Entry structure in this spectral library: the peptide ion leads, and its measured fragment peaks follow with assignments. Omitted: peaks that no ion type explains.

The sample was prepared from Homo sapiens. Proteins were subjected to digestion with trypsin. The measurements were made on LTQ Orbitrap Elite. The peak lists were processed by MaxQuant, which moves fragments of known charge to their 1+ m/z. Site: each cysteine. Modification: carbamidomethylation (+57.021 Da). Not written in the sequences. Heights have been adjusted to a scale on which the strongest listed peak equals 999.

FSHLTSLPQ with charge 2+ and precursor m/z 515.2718
[110.071,57] H immonium | [120.081,150] F immonium | [130.050,66] y1-NH3
[147.076,289] y1 | [227.103,92] y2-NH3 | [244.129,999] y2
[354.155,44] b3-H2O | [372.170,72] b3 | [485.255,50] b4
[586.302,69] b5 | [655.322,98] b6-H2O | [673.332,110] b6
[768.408,218] b7-H2O | [786.411,78] b7
How sure: 0.99